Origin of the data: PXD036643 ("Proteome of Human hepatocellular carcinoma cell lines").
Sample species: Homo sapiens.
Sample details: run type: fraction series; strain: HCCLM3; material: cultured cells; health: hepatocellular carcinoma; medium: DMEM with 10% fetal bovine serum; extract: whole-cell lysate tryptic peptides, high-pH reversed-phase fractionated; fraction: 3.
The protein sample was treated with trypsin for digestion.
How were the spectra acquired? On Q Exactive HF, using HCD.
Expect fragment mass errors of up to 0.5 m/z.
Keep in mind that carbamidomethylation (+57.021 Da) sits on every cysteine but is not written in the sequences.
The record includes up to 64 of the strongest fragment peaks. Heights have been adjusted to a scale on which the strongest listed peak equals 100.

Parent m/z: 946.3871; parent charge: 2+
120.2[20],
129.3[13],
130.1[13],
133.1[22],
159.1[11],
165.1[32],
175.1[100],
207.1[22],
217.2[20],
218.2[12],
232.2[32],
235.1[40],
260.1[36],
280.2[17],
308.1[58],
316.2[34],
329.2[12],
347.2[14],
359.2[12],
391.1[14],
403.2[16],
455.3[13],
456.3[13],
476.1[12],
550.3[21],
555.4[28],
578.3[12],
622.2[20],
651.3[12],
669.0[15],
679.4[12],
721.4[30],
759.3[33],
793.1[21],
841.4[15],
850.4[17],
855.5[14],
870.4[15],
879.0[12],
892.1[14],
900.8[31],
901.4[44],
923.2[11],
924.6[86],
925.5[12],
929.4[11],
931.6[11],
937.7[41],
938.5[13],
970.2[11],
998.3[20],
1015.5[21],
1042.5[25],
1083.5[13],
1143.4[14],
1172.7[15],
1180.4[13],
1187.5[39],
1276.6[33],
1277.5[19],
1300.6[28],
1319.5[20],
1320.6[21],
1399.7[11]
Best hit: FCFTPHTEEGCLSER, carrying a sodium ion in place of a proton (+21.982 Da) at an undetermined site
Confidence: fairly confident
Source protein: Fatty acid synthase (FASN, P49327); Taxon: Homo sapiens
Peak annotations:
ion	m/z
y1	175.1
a2	280.2
b2	308.1
y3	391.1
b3	455.3
y11(2+)	669.0
y6	721.4
y13(2+)	793.1
y7	850.4
p-18(2+)	937.7
b8	1042.5
y11-17	1319.5